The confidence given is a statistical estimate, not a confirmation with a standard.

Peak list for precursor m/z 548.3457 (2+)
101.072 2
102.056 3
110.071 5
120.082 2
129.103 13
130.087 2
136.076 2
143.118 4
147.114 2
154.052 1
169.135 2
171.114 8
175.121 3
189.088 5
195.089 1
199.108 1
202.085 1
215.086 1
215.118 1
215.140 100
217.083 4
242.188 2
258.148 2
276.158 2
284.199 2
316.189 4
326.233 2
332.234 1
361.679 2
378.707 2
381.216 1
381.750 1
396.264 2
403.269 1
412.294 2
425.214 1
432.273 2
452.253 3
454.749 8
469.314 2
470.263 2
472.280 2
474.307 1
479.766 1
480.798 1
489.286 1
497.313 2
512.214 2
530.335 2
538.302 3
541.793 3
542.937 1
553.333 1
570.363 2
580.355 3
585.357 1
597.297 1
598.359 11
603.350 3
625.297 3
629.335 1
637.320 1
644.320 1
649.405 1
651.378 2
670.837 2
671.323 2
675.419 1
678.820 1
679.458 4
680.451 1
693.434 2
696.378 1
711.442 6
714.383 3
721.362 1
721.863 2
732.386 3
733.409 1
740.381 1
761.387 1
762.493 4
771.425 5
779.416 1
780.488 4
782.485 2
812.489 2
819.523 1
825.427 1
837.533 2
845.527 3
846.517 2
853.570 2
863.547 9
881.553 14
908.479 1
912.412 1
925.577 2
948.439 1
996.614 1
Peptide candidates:
1. VALKGPITTPV (confidence 0.98)
Bond coverage: 8 of 10; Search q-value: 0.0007; Residues the ladder does not order: P6-I7, P10-V11
Fragment ions:
143.118,a2
171.114,b2
199.108,int. TP
215.140,y2
242.188,int. LK
284.199,b3
316.189,y3
381.750,b8-H2O^2+
396.264,int. LKGP
412.294,b4
432.273,b9-H2O^2+
469.314,b5
480.798,b10-H2O^2+
679.458,b7
762.493,b8-H2O
812.489,y8
863.547,b9-H2O
881.553,b9
925.577,y9
996.614,y10

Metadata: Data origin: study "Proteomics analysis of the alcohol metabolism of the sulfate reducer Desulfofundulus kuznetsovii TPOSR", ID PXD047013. Taxon: Desulfofundulus sp. TPOSR. Conditions of this sample: strain: TPOSR (DSM 110707); genome: GCF_011393055.1; material: cells; treatment: methanol (20 mM) as electron donor; time: mid-exponential phase. Digest: trypsin. Acquisition details: instrument Orbitrap Exploris 480, fragmentation HCD.